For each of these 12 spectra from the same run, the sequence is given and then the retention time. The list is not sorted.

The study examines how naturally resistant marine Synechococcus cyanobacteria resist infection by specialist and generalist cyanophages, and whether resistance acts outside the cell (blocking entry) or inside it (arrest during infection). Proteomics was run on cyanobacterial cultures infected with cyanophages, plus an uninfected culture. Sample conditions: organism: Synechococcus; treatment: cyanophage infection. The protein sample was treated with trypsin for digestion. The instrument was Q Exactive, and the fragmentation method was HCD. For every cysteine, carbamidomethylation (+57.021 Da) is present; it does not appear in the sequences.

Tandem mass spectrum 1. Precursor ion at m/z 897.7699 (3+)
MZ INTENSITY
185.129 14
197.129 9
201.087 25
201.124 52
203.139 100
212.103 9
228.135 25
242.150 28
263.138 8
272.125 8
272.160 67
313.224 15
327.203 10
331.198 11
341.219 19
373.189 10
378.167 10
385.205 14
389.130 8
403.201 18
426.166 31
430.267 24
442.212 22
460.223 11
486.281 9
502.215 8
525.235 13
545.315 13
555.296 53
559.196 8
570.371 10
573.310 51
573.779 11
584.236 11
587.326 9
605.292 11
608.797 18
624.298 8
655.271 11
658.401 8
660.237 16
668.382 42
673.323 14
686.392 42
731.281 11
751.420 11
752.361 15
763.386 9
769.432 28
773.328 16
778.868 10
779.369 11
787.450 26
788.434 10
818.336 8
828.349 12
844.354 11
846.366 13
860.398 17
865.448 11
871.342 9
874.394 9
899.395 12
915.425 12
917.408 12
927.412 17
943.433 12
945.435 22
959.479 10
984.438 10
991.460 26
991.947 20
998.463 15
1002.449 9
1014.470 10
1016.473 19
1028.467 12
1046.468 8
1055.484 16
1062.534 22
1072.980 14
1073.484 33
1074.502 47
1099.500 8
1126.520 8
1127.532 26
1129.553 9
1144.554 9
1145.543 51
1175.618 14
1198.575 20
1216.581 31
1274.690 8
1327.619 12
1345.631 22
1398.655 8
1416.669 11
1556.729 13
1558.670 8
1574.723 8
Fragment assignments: 203.139 is y2; 331.198 is y4; 430.267 is y5; 201.124 is b2; 272.160 is b3; 403.201 is b4; 460.223 is b5; 573.310 is b6; 686.392 is b7; 959.479 is b10; 1145.543 is b12; 1216.581 is b13; 1345.631 is b14; 1416.669 is b15; 1574.723 is b17; 185.129 is y2-H2O; 442.212 is b5-H2O; 555.296 is b6-H2O; 668.382 is b7-H2O; 769.432 is b8-H2O; 1127.532 is b12-H2O; 1198.575 is b13-H2O; 1327.619 is b14-H2O; 1398.655 is b15-H2O; 1556.729 is b17-H2O; 545.315 is a6; 201.087 is int. AE; 228.135 is int. VGA; 242.150 is int. GAL; 263.138 is int. YV; 272.125 is int. AAE; 327.203 is int. VVGA; 341.219 is int. VGAL; 373.189 is int. AMGL; 378.167 is int. DYV; 389.130 is int. TGDD; 426.166 is int. YFD; 525.235 is int. FDYV
Possible peptides: {"TVAMGLLTGDDAAEAGTYFDYVVGALA": 0.99}
Recorded at 228.7 min

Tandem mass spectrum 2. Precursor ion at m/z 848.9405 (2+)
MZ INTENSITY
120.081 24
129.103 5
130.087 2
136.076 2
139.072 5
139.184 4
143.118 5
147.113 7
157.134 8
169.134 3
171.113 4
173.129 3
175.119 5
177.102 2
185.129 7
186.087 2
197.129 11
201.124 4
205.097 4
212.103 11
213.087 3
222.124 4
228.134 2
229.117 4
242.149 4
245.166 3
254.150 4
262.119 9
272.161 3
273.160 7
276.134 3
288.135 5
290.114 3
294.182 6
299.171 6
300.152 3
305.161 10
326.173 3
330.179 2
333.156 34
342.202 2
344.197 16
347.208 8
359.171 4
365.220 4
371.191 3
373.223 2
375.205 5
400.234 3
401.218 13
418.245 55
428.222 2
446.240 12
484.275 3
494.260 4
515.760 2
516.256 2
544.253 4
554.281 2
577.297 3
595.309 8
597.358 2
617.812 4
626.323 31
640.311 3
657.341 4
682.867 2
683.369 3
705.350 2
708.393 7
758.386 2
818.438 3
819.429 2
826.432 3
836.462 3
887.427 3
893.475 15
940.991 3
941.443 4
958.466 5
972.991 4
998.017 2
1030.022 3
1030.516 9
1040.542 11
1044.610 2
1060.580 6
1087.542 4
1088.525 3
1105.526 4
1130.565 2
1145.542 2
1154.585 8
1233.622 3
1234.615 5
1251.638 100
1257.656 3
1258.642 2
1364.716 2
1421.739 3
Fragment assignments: 147.113 is y1; 294.182 is y2; 365.220 is y3; 494.260 is y4; 595.309 is y5; 708.393 is y6; 893.475 is y8; 1040.542 is y9; 1154.585 is y10; 1251.638 is y11; 626.323 is y11²⁺; 1364.716 is y12; 682.867 is y12²⁺; 1421.739 is y13; 276.134 is b3; 333.156 is b4; 446.240 is b5; 657.341 is b7; 129.103 is y1-H2O; 130.087 is y1-NH3; 347.208 is y3-H2O; 577.297 is y5-H2O; 818.438 is y7-H2O; 819.429 is y7-NH3; 1233.622 is y11-H2O; 1234.615 is y11-NH3; 617.812 is y11-NH3²⁺; 640.311 is b7-NH3; 305.161 is a4; 418.245 is a5; 143.118 is int. GL-CO; 171.113 is int. GL; 177.102 is int. GF-CO; 186.087 is int. GQ; 205.097 is int. GF; 212.103 is int. PN; 242.149 is int. QL; 262.119 is int. NF; 299.171 is int. GQL; 359.171 is int. PNF; 375.205 is int. GFGL; 544.253 is int. PNFGQ; 120.081 is immonium F; 683.369 is y12²⁺ M+1
Possible peptides: {"AGFGLPNFGQLTEAFK": 0.99}
Recorded at 226.1 min

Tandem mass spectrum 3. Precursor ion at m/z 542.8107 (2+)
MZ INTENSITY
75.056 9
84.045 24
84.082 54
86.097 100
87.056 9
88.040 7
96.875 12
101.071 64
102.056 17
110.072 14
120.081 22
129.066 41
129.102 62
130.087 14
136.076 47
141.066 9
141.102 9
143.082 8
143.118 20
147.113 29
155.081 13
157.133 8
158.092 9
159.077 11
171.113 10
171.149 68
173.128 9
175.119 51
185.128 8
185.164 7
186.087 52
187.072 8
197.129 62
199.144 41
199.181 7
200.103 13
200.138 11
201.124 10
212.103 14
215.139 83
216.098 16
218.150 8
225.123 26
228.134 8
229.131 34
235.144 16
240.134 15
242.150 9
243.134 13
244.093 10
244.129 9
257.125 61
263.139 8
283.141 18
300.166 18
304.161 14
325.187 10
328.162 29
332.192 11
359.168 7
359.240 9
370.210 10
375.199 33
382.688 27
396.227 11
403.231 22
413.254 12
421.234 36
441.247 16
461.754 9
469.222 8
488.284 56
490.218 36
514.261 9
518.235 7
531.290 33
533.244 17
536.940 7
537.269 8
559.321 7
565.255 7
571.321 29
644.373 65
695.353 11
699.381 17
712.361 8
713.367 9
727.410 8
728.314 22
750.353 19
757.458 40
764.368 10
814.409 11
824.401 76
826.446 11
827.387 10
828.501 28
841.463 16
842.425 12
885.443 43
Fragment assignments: 147.113 is y1; 218.150 is y2; 332.192 is y3; 403.231 is y4; 531.290 is y5; 644.373 is y6; 757.458 is y7; 828.501 is y8; 129.066 is b2; 186.087 is b3; 257.125 is b4; 328.162 is b5; 441.247 is b6; 129.102 is y1-H2O; 130.087 is y1-NH3; 200.138 is y2-H2O; 201.124 is y2-NH3; 514.261 is y5-NH3; 101.071 is a2; 158.092 is a3; 229.131 is a4; 300.166 is a5; 413.254 is a6; 200.103 is int. GAA; 84.045 is immonium Q-NH3; 84.082 is immonium K-NH3; 86.097 is immonium L/I; 87.056 is immonium N
Possible peptides: {"AGGAALIQANAK": 0.99}
Recorded at 75.5 min

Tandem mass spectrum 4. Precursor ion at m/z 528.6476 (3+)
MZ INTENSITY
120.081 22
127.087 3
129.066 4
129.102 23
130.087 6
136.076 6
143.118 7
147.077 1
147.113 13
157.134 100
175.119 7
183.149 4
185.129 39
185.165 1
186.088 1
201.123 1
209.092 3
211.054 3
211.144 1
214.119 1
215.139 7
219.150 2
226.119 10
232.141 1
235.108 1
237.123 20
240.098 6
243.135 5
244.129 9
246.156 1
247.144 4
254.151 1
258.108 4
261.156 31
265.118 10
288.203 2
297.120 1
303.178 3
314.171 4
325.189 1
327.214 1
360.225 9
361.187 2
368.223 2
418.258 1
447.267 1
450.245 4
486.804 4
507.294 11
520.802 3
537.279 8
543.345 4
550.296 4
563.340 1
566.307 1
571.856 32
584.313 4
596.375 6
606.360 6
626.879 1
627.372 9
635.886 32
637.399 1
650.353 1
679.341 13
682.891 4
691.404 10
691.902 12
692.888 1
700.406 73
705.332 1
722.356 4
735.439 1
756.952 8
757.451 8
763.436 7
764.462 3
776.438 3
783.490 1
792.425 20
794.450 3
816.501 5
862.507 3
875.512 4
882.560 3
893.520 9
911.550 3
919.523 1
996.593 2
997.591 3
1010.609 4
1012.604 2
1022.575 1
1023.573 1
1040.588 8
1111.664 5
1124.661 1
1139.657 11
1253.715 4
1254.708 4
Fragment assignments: 147.113 is y1; 261.156 is y2; 360.225 is y3; 507.294 is y4; 254.151 is y4²⁺; 606.360 is y5; 816.501 is y7; 486.804 is y8²⁺; 543.345 is y9²⁺; 571.856 is y10²⁺; 635.886 is y11²⁺; 700.406 is y12²⁺; 756.952 is y13²⁺; 185.129 is b2; 314.171 is b3; 129.102 is y1-H2O; 130.087 is y1-NH3; 244.129 is y2-NH3; 563.340 is y10-NH3²⁺; 627.372 is y11-NH3²⁺; 691.404 is y12-H2O²⁺; 157.134 is a2; 183.149 is int. PI-CO; 186.088 is int. QG; 211.144 is int. PI; 214.119 is int. VN; 215.139 is int. LE-CO; 219.150 is int. VF-CO; 240.098 is int. EQ-H2O; 243.135 is int. LE; 247.144 is int. VF; 258.108 is int. EQ; 327.214 is int. GLR; 361.187 is int. FVN; 120.081 is immonium F; 691.902 is y12-H2O²⁺ M+1; 757.451 is y13²⁺ M+1
Possible peptides: {"ALEQGLRPIVFVNK": 0.99}
Recorded at 143.6 min

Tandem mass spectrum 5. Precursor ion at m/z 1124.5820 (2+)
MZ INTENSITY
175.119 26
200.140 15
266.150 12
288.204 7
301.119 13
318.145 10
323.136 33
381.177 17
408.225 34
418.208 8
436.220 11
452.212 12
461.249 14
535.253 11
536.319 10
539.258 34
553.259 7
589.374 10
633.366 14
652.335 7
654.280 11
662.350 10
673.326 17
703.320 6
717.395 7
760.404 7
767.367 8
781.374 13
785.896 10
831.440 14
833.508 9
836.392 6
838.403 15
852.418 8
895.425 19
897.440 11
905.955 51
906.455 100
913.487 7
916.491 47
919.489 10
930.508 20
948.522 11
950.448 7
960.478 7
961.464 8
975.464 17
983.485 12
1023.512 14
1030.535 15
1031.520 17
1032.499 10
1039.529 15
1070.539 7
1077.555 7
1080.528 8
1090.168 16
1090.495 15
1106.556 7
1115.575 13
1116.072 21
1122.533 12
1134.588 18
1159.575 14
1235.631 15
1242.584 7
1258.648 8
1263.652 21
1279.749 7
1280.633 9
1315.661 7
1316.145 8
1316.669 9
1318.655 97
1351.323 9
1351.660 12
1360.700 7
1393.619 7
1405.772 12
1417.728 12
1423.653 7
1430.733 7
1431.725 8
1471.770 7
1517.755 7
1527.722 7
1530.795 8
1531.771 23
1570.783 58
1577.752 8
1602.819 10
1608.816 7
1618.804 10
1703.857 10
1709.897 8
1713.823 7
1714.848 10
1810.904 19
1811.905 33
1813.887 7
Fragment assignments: 175.119 is y1; 539.258 is y5; 654.280 is y6; 767.367 is y7; 838.403 is y8; 975.464 is y9; 1122.533 is y10; 1318.655 is y12; 1417.728 is y13; 1531.771 is y14; 1602.819 is y15; 1703.857 is y16; 852.418 is y16²⁺; 1039.529 is y20²⁺; 717.395 is b8; 831.440 is b9; 930.508 is b10; 1709.897 is b17; 1030.535 is y20-H2O²⁺; 913.487 is b10-NH3; 1115.575 is prec-H2O²⁺; 1116.072 is prec-NH3²⁺
Possible peptides: {"AVLGGFTANVPVFHAIDGSGYR": 0.99}
Recorded at 194.8 min

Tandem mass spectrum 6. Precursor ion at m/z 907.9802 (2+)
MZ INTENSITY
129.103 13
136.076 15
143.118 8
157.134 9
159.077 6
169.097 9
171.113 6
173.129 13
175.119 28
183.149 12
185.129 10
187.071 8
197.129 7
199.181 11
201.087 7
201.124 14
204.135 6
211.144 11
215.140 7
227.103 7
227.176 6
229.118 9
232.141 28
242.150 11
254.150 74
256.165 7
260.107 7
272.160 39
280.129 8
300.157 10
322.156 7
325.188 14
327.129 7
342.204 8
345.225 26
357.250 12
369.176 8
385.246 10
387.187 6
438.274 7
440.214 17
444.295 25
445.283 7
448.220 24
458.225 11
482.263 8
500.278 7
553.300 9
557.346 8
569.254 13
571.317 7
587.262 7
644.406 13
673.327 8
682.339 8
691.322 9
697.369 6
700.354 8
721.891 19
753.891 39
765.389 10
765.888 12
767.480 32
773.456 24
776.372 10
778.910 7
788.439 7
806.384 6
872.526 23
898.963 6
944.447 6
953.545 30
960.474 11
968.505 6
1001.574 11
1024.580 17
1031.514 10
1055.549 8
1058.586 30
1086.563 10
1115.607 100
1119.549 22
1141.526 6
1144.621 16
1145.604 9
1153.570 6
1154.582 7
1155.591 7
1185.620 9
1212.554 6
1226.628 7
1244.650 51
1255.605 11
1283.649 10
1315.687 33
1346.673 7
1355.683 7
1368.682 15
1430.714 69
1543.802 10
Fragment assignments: 175.119 is y1; 232.141 is y2; 345.225 is y3; 444.295 is y4; 644.406 is y6; 773.456 is y7; 872.526 is y8; 1001.574 is y9; 1058.586 is y10; 1115.607 is y11; 1244.650 is y12; 1315.687 is y13; 1430.714 is y14; 1543.802 is y15; 159.077 is b2; 272.160 is b3; 385.246 is b4; 500.278 is b5; 571.317 is b6; 700.354 is b7; 1226.628 is y12-H2O; 254.150 is b3-H2O; 482.263 is b5-H2O; 553.300 is b6-H2O; 682.339 is b7-H2O; 357.250 is a4; 143.118 is int. LG-CO; 171.113 is int. LG; 173.129 is int. TV-CO; 187.071 is int. DA; 197.129 is int. TL-H2O; 199.181 is int. LI-CO; 201.087 is int. AE; 201.124 is int. TV; 215.140 is int. TL; 227.176 is int. LI; 229.118 is int. ID; 300.157 is int. IDA; 342.204 is int. LID
Possible peptides: {"GTLIDAEGGEVETVVLGR": 0.99}
Recorded at 188.8 min

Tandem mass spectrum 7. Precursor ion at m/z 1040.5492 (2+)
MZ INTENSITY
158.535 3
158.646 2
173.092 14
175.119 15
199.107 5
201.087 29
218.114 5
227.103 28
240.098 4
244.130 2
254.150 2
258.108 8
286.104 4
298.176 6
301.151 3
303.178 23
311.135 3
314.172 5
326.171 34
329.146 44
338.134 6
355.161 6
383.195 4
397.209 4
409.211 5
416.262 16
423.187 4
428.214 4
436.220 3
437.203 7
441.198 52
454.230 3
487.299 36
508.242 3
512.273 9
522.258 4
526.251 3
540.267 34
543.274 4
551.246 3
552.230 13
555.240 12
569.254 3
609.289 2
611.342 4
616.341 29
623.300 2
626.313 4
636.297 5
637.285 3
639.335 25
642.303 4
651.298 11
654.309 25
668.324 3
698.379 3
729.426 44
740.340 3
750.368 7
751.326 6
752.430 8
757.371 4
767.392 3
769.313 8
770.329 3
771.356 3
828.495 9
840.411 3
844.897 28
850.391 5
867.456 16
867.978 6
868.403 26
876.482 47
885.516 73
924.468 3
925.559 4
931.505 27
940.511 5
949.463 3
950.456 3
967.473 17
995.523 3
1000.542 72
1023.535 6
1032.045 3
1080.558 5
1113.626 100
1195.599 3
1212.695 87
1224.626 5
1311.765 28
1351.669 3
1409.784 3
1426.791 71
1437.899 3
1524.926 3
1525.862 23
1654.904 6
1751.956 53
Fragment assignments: 175.119 is y1; 303.178 is y2; 416.262 is y3; 487.299 is y4; 616.341 is y5; 729.426 is y6; 828.495 is y7; 885.516 is y8; 1000.542 is y9; 1113.626 is y10; 1212.695 is y11; 1311.765 is y12; 1426.791 is y13; 1525.862 is y14; 1654.904 is y15; 1751.956 is y16; 876.482 is y16²⁺; 940.511 is y17²⁺; 201.087 is b2; 329.146 is b3; 555.240 is b5; 654.309 is b6; 868.403 is b8; 967.473 is b9; 1080.558 is b10; 1351.669 is b13; 931.505 is y17-H2O²⁺; 311.135 is b3-H2O; 636.297 is b6-H2O; 637.285 is b6-NH3; 751.326 is b7-H2O; 850.391 is b8-H2O; 949.463 is b9-H2O; 950.456 is b9-NH3; 173.092 is a2; 301.151 is a3; 626.313 is a6; 840.411 is a8; 1032.045 is prec-NH3²⁺; 199.107 is int. PE-CO; 227.103 is int. PE; 240.098 is int. EQ-H2O; 258.108 is int. EQ; 314.172 is int. VDV; 326.171 is int. PEV; 355.161 is int. EQP; 441.198 is int. PEVD; 454.230 is int. QPEV; 540.267 is int. PEVDV; 639.335 is int. PEVDVV
Possible peptides: {"AEQPEVDVVLDGVLEAIQR": 0.99}
Recorded at 228.1 min

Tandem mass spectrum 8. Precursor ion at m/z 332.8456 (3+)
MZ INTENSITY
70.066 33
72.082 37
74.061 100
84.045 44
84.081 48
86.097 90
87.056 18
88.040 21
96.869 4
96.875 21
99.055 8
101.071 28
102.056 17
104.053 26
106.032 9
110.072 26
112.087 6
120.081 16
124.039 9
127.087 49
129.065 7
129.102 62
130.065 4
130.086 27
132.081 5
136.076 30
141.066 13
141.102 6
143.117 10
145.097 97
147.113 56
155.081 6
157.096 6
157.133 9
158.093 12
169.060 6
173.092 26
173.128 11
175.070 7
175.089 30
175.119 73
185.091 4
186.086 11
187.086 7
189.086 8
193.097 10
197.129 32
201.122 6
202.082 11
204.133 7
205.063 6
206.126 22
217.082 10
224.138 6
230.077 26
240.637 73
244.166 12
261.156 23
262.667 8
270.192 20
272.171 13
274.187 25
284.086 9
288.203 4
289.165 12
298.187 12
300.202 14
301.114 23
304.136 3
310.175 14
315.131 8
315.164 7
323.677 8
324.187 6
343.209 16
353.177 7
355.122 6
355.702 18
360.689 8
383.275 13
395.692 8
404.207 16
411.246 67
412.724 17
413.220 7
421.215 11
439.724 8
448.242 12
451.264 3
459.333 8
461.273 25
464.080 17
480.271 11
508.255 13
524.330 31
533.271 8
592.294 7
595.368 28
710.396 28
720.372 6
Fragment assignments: 175.119 is y1; 274.187 is y2; 411.246 is y3; 206.126 is y3²⁺; 524.330 is y4; 262.667 is y4²⁺; 595.368 is y5; 298.187 is y5²⁺; 710.396 is y6; 355.702 is y6²⁺; 412.724 is y7²⁺; 448.242 is y8²⁺; 173.092 is b2; 158.093 is y1-NH3; 404.207 is y7-NH3²⁺; 439.724 is y8-NH3²⁺; 155.081 is b2-H2O; 74.061 is a1; 145.097 is a2; 301.114 is int. AND; 72.082 is immonium V; 86.097 is immonium L/I; 87.056 is immonium N; 88.040 is immonium D; 110.072 is immonium H; 112.087 is immonium R-NH3
Possible peptides: {"TANDAIHVR": 0.99}
Recorded at 54.5 min

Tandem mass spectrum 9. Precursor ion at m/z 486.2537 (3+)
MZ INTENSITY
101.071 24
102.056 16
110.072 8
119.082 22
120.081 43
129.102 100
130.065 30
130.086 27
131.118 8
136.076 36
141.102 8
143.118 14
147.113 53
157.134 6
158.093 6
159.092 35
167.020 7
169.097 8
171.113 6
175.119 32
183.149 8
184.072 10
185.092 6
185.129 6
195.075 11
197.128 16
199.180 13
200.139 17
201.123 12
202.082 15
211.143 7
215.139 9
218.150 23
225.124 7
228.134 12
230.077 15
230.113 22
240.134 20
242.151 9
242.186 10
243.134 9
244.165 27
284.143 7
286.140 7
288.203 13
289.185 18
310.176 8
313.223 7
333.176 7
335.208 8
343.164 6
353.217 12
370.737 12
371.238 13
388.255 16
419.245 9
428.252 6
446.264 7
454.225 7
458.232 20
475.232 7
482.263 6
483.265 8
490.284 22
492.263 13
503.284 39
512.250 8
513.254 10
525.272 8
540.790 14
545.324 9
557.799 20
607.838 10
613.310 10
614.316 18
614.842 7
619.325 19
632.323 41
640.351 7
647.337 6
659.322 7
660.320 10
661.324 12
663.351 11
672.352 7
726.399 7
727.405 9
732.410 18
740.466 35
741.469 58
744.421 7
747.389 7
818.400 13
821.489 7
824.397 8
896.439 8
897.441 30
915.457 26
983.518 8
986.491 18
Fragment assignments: 147.113 is y1; 218.150 is y2; 289.185 is y3; 388.255 is y4; 503.284 is y5; 632.323 is y6; 818.400 is y7; 915.457 is y8; 458.232 is y8²⁺; 986.491 is y9; 557.799 is y10²⁺; 230.077 is b2; 343.164 is b3; 129.102 is y1-H2O; 130.086 is y1-NH3; 200.139 is y2-H2O; 201.123 is y2-NH3; 614.316 is y6-H2O; 897.441 is y8-H2O; 454.225 is b4-NH3; 525.272 is b5-NH3; 202.082 is a2; 242.151 is int. VAA; 286.140 is int. DVA; 313.223 is int. LKA; 428.252 is int. DLKA; 102.056 is immonium E; 159.092 is immonium W
Possible peptides: {"NDLKAPWEDVAAK": 0.99}
Recorded at 128.7 min

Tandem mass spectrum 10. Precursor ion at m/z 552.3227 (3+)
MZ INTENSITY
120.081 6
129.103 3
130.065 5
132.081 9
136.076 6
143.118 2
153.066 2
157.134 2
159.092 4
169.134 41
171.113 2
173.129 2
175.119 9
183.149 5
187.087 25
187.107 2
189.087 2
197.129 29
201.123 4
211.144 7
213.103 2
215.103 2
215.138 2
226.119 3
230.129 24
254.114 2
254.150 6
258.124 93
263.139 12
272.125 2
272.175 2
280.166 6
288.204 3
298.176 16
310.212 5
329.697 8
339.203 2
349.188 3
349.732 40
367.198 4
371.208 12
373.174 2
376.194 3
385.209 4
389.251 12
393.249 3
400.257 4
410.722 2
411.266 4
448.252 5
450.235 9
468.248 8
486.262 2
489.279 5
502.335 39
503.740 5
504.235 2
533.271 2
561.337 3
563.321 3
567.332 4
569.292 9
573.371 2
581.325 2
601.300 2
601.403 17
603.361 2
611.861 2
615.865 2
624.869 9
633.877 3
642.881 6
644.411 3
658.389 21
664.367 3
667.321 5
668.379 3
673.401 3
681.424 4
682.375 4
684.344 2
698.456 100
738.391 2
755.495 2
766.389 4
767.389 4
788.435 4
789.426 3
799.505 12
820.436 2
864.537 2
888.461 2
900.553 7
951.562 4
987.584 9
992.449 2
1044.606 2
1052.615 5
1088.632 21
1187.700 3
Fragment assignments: 175.119 is y1; 288.204 is y2; 389.251 is y3; 502.335 is y4; 601.403 is y5; 698.456 is y6; 349.732 is y6²⁺; 799.505 is y7; 400.257 is y7²⁺; 900.553 is y8; 987.584 is y9; 1088.632 is y10; 1187.700 is y11; 642.881 is y12²⁺; 258.124 is b2; 371.208 is b3; 567.332 is b5; 668.379 is b6; 681.424 is y6-NH3; 633.877 is y12-H2O²⁺; 230.129 is a2; 169.134 is int. PV-CO; 173.129 is int. VT-CO; 183.149 is int. LP-CO; 189.087 is int. TS; 197.129 is int. PV; 201.123 is int. VT; 211.144 is int. LP; 215.138 is int. IT; 280.166 is int. PVT-H2O; 298.176 is int. PVT; 310.212 is int. LPV; 385.209 is int. PVTS; 159.092 is immonium W
Possible peptides: {"AWLPVTSTTPVITLR": 0.99}
Recorded at 193.9 min

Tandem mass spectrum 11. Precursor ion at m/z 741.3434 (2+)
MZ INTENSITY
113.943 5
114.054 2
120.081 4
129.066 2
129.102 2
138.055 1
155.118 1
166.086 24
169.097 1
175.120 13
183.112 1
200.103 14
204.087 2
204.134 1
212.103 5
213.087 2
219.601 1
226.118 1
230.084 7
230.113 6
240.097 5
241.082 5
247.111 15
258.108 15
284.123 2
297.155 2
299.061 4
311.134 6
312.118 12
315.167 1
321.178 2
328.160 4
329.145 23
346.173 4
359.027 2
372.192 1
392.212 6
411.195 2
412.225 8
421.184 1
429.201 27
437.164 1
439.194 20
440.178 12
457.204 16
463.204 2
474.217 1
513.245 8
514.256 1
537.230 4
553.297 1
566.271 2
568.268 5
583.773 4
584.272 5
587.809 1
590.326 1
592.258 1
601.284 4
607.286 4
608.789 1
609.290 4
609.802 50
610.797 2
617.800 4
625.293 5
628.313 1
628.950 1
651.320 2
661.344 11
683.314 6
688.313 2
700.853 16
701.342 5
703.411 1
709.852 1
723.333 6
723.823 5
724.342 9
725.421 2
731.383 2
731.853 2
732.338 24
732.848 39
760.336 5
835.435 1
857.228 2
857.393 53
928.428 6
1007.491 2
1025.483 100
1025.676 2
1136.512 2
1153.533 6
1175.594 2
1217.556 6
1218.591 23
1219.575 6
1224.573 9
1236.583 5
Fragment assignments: 175.120 is y1; 463.204 is y3; 592.258 is y4; 760.336 is y6; 857.393 is y7; 429.201 is y7²⁺; 928.428 is y8; 1025.483 is y9; 513.245 is y9²⁺; 1153.533 is y10; 1224.573 is y11; 258.108 is b2; 329.145 is b3; 457.204 is b4; 625.293 is b6; 1136.512 is y10-NH3; 568.268 is y10-H2O²⁺; 240.097 is b2-H2O; 241.082 is b2-NH3; 311.134 is b3-H2O; 312.118 is b3-NH3; 439.194 is b4-H2O; 440.178 is b4-NH3; 537.230 is b5-NH3; 607.286 is b6-H2O; 230.113 is a2; 732.338 is prec-H2O²⁺; 169.097 is int. PA; 200.103 is int. AQ; 226.118 is int. QP; 297.155 is int. AQP
Possible peptides: {"QEAQPAPPAEQCR": 0.99}
Recorded at 58.0 min

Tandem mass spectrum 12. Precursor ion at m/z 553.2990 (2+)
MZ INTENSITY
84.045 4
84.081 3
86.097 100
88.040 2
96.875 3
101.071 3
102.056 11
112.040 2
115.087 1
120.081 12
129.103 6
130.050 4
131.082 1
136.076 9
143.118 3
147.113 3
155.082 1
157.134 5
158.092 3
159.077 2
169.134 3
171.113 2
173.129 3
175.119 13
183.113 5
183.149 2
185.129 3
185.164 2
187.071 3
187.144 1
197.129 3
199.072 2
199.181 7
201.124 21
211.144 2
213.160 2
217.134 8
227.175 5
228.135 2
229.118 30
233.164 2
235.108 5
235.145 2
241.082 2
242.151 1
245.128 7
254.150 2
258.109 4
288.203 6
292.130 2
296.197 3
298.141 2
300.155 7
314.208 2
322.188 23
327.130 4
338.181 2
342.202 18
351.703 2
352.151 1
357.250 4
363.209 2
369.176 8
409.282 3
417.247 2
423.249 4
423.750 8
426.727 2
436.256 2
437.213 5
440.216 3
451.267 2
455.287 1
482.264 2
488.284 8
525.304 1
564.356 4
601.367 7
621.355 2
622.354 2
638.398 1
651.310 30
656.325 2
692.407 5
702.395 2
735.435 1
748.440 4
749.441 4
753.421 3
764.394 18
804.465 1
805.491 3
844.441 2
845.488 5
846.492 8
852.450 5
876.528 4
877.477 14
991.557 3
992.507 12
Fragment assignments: 175.119 is y1; 322.188 is y2; 437.213 is y3; 651.310 is y5; 764.394 is y6; 877.477 is y7; 992.507 is y8; 229.118 is b2; 342.202 is b3; 455.287 is b4; 158.092 is y1-NH3; 201.124 is a2; 314.208 is a3; 185.164 is int. LV-CO; 199.181 is int. LL-CO; 213.160 is int. LV; 227.175 is int. LL; 86.097 is immonium L/I; 88.040 is immonium D; 120.081 is immonium F
Possible peptides: {"IDLLVDDFR": 0.99}
Recorded at 179.5 min